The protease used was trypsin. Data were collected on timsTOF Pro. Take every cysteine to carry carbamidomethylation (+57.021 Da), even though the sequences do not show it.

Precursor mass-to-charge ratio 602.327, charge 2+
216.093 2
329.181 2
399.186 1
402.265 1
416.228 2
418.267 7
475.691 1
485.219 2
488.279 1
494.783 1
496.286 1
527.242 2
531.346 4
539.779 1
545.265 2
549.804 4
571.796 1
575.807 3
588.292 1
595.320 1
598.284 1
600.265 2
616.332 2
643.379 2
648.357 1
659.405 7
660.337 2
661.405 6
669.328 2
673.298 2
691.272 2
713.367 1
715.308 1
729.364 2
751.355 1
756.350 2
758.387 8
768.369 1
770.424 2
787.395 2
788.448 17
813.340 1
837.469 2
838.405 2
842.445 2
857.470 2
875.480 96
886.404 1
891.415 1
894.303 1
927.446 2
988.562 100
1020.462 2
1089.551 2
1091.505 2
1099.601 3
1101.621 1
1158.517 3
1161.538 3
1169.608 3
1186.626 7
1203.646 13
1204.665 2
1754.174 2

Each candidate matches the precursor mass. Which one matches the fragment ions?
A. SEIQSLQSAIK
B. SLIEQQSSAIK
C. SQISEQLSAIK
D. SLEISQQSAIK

C - SQISEQLSAIK. How many b and y ions match? 3 for A, 1 for B, 8 for C and 1 for D.

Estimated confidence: 99%
Ions assigned: b3 329.18; b4-NH3 399.19; y4 418.27; y9²⁺ 494.78; b5-H2O 527.24; y5 531.35; y10-H2O²⁺ 549.80; y6 659.41; y7 788.45; y8-H2O 857.47; y8 875.48; b9-NH3 927.45; y9 988.56; y10-NH3 1099.60; parent 1203.65